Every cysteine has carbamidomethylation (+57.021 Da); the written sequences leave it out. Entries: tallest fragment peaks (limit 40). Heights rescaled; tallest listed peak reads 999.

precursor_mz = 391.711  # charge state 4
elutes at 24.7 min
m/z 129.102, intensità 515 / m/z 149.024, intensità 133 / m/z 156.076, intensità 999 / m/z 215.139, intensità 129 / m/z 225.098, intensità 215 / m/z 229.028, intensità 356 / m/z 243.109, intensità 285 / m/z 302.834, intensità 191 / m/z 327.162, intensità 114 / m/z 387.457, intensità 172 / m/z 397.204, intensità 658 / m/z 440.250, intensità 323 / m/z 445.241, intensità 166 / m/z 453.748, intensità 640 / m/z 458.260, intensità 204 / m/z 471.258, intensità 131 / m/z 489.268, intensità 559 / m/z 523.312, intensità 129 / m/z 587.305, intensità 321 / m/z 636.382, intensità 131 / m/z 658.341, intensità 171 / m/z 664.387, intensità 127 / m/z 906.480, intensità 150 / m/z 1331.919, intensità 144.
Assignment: KELSEALTRHGVSH (0.90)
Modifications: none
Calculated mass: 1562.8165 Da
Intensity explained: 72%
Protein match: Glycine--tRNA ligase (GARS1, P41250)
Organism: Homo sapiens
Fragment annotation: 156.076 = y1+, 215.139 = internal LT, 225.098 = y2-H2O+, 243.109 = y2+, 302.834 = y8+++, 387.457 = parent-NH3++++, 397.204 = y7++, 440.250 = b4-H2O+, 453.748 = y8++, 458.260 = b4+, 489.268 = y9++, 587.305 = b5+, 658.341 = b6+, 906.480 = y8+

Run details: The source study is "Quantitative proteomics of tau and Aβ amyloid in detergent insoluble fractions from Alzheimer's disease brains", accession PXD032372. Organism: Homo sapiens. 1% sarkosyl extraction of frontal cortex, 100,000g pellet, trypsin or Lys-N digestion, stable isotope labelled standards, label-free LC-MS/MS on Orbitrap. Conditions of this sample: material: frontal cortex; clinical group: Alzheimer's disease. The proteins underwent Lys-N digestion. Fragmentation was carried out by HCD, with Orbitrap Eclipse as the instrument.